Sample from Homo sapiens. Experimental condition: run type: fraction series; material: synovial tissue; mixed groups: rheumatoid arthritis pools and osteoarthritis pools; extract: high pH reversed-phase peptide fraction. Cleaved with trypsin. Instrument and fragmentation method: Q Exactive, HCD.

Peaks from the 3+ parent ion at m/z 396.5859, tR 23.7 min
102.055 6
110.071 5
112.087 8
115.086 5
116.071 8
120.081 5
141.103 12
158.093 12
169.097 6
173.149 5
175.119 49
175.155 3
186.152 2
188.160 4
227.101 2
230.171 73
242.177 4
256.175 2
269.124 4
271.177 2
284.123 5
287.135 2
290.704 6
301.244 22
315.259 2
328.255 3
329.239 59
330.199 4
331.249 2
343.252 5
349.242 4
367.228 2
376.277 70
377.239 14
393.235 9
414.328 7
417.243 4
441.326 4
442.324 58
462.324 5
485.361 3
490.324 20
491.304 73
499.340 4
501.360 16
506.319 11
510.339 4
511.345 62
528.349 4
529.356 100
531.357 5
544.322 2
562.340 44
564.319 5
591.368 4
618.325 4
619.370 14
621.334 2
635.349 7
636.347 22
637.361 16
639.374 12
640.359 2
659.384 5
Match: (tmt)-VLSPADK(tmt) (prob. 99%)
PTMs: a TMT 6/10/11-plex tag on the N-terminus and a TMT 6/10/11-plex tag on K7
Theoretical neutral mass: 1186.7327 Da
Mass error: +2.6 ppm
Matched intensity: 65%
Bond coverage: 6 of 6
Species: Homo sapiens
Order taken from the database: none
Explained peaks: {"b3": 529.36, "y2": 491.30, "intact tag": 230.17, "y1": 376.28, "b3-H2O": 511.35, "b1": 329.24, "b2": 442.32, "y3": 562.34, "a1": 301.24, "a3": 501.36, "PA-CO internal": 141.10, "a2": 414.33, "PA internal": 169.10, "PAD internal": 284.12, "y4^2+": 330.20}